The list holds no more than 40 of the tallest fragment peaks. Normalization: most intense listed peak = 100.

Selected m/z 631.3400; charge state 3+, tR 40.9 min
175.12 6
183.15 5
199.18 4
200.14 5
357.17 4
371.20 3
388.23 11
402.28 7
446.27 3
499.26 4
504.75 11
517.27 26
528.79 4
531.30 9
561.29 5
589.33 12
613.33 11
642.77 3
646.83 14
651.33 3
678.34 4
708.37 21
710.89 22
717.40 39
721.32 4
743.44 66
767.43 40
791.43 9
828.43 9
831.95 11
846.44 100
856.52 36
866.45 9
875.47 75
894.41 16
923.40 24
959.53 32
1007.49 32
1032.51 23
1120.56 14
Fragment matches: 175.12 (y1) | 388.23 (y3) | 517.27 (y4) | 743.44 (y6) | 856.52 (y7) | 589.33 (y10^2) | 710.89 (y12^2) | 767.43 (y13^2) | 831.95 (y14^2) | 875.47 (y15^2) | 923.40 (b9) | 371.20 (y3-NH3) | 499.26 (y4-H2O) | 613.33 (y5-NH3) | 866.45 (y15-H2O^2) | 357.17 (internal LEN)
Best candidate: AASELKDGEILLLENVR, carrying a sodium ion in place of a proton (+21.982 Da) at an undetermined site
Match probability: 90%
From protein: Phosphoglycerate kinase (A6XGS2)
Neutral mass: 1890.998 Da

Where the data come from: The sample comes from Polytomella sp. SAG 198.80. Sample conditions: strain: SAG 198.80; material: cells; medium: HBP medium with butyrate (1 gC/L); time: exponential growth phase. Cleavage enzyme: trypsin. Analysis was carried out on Q Exactive HF.